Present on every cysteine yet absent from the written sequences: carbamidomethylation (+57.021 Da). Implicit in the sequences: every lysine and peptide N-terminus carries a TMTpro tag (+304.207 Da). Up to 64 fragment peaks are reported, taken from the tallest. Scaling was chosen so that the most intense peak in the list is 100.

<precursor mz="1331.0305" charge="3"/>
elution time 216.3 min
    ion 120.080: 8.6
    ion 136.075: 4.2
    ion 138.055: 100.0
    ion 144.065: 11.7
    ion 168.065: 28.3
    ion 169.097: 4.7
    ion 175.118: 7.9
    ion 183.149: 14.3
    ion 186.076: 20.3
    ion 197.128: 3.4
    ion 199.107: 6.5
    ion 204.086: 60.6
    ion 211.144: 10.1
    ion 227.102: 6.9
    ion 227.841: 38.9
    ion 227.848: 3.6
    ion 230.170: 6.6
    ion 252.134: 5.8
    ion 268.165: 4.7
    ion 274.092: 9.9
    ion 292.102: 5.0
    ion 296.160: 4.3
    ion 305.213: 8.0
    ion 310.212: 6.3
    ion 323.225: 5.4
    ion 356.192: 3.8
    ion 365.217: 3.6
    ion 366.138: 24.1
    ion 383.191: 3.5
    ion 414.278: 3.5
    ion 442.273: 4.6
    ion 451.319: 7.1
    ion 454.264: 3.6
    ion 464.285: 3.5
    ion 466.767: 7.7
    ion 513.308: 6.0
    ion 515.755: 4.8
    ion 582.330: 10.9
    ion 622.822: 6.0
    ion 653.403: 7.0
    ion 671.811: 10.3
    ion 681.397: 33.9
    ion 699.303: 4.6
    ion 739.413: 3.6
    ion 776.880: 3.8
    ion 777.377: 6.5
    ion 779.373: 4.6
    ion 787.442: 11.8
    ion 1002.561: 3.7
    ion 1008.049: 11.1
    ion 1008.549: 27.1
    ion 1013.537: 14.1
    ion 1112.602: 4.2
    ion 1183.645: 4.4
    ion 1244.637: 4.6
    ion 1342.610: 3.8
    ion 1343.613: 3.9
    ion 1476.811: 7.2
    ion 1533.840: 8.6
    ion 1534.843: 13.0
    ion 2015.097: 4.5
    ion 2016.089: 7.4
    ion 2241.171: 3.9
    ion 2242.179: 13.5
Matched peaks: 175.118 [y1]; 787.442 [y7]; 1013.537 [y9]; 1112.602 [y10]; 1183.645 [y11]; 1476.811 [y14]; 1533.840 [y15]; 2015.097 [y20]; 1008.049 [y20++]; 2241.171 [y22]; 442.273 [b1]; 513.308 [b2]; 779.373 [b4]; 1342.610 [b9]; 671.811 [b9++]; 776.880 [b11++]; 356.192 [y3-NH3]; 252.134 [y4-NH3++]; 582.330 [b3-H3PO4]; 681.397 [b4-H3PO4]; 515.755 [b7-H2O++]; 1244.637 [b9-H3PO4]; 622.822 [b9-H3PO4++]; 414.278 [a1]; 268.165 [internal VPA]; 296.160 [internal PPT]; 310.212 [internal PIV]; 365.217 [internal PPVA]; 383.191 [internal PPTS]; 464.285 [internal PPVAV]; 120.080 [F immonium]; 305.213 [tag ion]; 777.377 [b11++ iso1]; 1343.613 [b9 iso1]; 1534.843 [y15 iso1]; 2016.089 [y20 iso1]
Peptide: HAS(ph)VPATFM(ox)PIVVPEPPTSVGPPVAVPEPIGFPTR (prob. 90%)
Mods: phosphorylation on S3 and oxidation on M9
Calculated mass: 3990.0691 Da
Precursor mass error: +0.1 ppm
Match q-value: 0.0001
Protein match: Rho guanine nucleotide exchange factor 17 (ARHGEF17, Q96PE2)
Species: Homo sapiens
Measured neutral mass: 3990.070 Da
Stretches of unproven order: S3-V4, P5-M9, P10-I11, P14-E15, P16-V20, P22-V24, P27-E28, P29-T34

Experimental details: The material is from Homo sapiens. Cell pellets lysed in guanidine HCl, reduced, alkylated, LysC/trypsin digested, TMTpro 18-plex labelled and pooled; TiO2 phosphopeptide enrichment with flow-through kept; high-pH reversed-phase fractionation; Orbitrap LC-MS/MS with HCD MS2. Sample conditions: method: TMTpro 18-plex, Orbitrap HCD MS2. Digested with trypsin. The experiment used HCD for fragmentation.